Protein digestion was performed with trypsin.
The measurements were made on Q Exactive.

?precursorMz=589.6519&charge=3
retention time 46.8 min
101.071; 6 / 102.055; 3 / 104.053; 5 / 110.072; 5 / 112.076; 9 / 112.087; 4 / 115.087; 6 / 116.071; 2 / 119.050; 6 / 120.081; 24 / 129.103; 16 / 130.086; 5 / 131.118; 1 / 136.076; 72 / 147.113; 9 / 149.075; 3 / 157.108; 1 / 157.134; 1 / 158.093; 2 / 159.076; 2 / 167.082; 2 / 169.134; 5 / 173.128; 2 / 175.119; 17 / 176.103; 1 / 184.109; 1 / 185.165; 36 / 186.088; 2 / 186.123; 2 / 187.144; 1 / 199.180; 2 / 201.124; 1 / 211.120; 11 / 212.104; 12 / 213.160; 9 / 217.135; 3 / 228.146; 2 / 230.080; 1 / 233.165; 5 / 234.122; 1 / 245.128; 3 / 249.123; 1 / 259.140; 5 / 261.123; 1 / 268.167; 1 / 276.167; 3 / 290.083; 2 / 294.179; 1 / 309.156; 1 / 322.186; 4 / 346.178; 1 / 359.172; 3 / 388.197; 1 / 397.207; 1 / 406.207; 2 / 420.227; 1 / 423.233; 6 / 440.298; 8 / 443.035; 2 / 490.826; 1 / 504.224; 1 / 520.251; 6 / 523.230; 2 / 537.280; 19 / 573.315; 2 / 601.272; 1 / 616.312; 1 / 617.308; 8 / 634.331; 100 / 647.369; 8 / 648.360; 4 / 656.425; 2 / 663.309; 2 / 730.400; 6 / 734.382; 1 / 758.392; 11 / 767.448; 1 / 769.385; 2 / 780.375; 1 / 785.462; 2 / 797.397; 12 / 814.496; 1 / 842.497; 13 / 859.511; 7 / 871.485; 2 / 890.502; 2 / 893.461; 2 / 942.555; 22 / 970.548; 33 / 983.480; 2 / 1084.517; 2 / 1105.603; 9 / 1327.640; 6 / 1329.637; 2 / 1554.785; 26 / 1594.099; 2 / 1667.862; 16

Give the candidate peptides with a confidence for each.
VIARPFTGQYPNFTR
Certainty: high

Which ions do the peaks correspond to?
y5 at 634.331, immonium Y at 136.076, a2 at 185.165, b9 at 970.548, y13 at 1554.785, immonium F at 120.081, a9 at 942.555, y4 at 537.280, y1 at 175.119, y14 at 1667.862, b8 at 842.497, y6 at 797.397, internal PN at 212.104, b2 at 213.160, b4 at 440.298, y5-NH3 at 617.308, immonium Q at 101.071, y11 at 1327.640, y3 at 423.233, y4-NH3 at 520.251, y2-NH3 at 259.140, immonium R-NH3 at 112.087, internal PF-CO at 217.135, y2 at 276.167, internal PNF at 359.172, internal PF at 245.128, y1-NH3 at 158.093, internal AR at 228.146, b7 at 785.462, y13-NH3²⁺ at 769.385, internal GQ at 186.088, y3-NH3 at 406.207, internal TG at 159.076, y6-NH3 at 780.375, a8 at 814.496, internal FT at 249.123, internal PFT at 346.178, y5-NH3²⁺ at 309.156, b7-H2O at 767.448, y5-H2O at 616.312, internal PN-CO at 184.109, internal YP at 261.123, y1-H2O at 157.108

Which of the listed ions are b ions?
b2, b4, b7, b8 and b9.

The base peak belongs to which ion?
Peak m/z 634.331 -> y5: the last 5 residues (PNFTR), charge 1+.

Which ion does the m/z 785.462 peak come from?
m/z 785.462 is assigned as b7, that is, the first 7 residues (VIARPFT), charge 1+.

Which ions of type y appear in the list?
y1, y2, y3, y4, y5, y6, y11, y13 and y14.